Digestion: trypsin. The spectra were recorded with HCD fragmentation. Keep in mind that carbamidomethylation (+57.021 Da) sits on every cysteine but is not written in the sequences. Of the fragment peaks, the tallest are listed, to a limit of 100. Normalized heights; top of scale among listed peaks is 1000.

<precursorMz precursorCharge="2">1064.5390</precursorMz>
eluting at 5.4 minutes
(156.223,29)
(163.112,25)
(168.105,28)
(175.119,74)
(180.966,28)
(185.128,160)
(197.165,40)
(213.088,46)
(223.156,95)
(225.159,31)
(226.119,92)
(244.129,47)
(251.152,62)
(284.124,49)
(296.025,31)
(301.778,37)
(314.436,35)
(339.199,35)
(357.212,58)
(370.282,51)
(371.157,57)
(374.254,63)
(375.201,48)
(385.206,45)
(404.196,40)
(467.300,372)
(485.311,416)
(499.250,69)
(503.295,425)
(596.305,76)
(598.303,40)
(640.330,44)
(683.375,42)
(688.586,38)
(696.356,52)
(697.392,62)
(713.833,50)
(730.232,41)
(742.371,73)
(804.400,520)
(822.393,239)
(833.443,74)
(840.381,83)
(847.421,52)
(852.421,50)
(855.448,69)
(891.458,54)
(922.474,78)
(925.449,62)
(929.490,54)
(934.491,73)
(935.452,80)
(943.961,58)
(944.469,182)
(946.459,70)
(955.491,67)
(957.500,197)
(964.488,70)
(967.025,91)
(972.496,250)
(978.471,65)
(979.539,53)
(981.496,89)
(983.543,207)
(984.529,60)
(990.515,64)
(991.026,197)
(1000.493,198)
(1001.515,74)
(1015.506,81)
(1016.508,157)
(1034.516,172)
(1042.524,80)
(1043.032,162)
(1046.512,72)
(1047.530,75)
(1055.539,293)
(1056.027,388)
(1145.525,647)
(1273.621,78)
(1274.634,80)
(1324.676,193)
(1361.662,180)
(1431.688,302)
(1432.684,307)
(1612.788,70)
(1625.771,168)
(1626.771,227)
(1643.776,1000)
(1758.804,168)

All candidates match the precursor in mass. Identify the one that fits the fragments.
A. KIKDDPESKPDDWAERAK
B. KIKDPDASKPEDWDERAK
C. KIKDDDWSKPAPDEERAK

Best fit: B

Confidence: high, 99%
Assigned peaks:
m/z 374.254: y3
m/z 503.295: y4
m/z 804.400: y6
m/z 1145.525: y9
m/z 1273.621: y10
m/z 1431.688: y12
m/z 1643.776: y14
m/z 822.393: y14++
m/z 1758.804: y15
m/z 943.961: y16++
m/z 1000.493: y17++
m/z 370.282: b3
m/z 485.311: b4
m/z 697.392: b6
m/z 855.448: b8
m/z 983.543: b9
m/z 1324.676: b12
m/z 1625.771: b14
m/z 1626.771: y14-NH3
m/z 935.452: y16-NH3++
m/z 225.159: b2-NH3
m/z 467.300: b4-H2O
m/z 1055.539: p-H2O++
m/z 1056.027: p-NH3++
m/z 213.088: DP internal
m/z 244.129: KD internal
m/z 284.124: PDA internal
m/z 357.212: IKD internal
m/z 371.157: PDAS internal
m/z 499.250: PDASK internal
m/z 596.305: PDASKP internal
m/z 1274.634: y10 13C
m/z 1432.684: y12 13C